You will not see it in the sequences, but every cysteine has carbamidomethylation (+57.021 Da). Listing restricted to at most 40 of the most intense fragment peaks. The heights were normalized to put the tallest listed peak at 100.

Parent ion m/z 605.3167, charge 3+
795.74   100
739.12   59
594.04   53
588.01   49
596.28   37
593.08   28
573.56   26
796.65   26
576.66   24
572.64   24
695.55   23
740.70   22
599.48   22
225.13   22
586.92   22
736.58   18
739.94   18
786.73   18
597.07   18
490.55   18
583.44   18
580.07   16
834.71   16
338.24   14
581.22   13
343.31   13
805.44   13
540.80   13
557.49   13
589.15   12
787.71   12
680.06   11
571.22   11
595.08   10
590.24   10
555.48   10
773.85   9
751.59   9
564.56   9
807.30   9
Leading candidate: SHLSGNPQNQGHTLPVK
Posterior probability: 0.99
Also possible: none
Elemental formula: C77H124N26O25; Calculated monoisotopic mass: 1812.9231 Da; Cleavages seen: 10 of 16; Source protein: Mitochondrial ribonuclease P catalytic subunit (Prorp, B5DF07); Measured neutral mass: 1812.928 Da; Residues whose order the peaks leave open: G5-N6, P7-Q10, G11-H12, P15-V16
Ions assigned:
795.74 y15^2
739.12 y14^2
596.28 b6
576.66 y16^3
695.55 y13^2
599.48 p-H2O^3
225.13 b2
736.58 b14^2
834.71 b16^2
338.24 b3
343.31 y3
557.49 y5
680.06 b13^2
751.59 y7

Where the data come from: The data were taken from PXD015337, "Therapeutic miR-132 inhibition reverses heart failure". organism=Rattus norvegicus. Recorded for this sample: material: neonatal rat cardiomyocytes, membrane protein fraction. Cleavage enzyme: trypsin. Recorded on Orbitrap Fusion Lumos. Fragment tolerance: 0.5 m/z.